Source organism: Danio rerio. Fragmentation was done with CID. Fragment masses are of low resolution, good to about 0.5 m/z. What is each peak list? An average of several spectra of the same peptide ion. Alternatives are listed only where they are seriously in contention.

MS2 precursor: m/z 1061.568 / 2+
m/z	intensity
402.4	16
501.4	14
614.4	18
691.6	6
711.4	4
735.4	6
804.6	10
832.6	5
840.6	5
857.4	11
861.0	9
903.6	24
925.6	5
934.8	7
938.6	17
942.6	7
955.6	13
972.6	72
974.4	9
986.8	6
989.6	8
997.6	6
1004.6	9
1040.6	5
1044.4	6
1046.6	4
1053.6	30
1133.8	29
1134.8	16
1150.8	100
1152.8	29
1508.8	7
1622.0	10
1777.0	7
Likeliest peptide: THYVINEDPKTNHIIVTK
Reliability: fairly high
Alternatives: none
Mods: none
Monoisotopic mass: 2121.1219 Da
Explained intensity: 69%
Order not shown by the fragments: T1-H2, N6-E7, T11-K18
Fragment matches: y10 (1150.8), b8 (972.6), y9 (1053.6), y10-NH3 (1133.8), b5 (614.4), b3 (402.4), y10-NH3 13C (1134.8), b4 (501.4), b8-NH3 (955.6), b7 (857.4), y14 (1622.0), y15²⁺ (861.0), y13 (1508.8), y16²⁺ (942.6), y8 (925.6), b7-NH3 (840.6), b6-NH3 (711.4)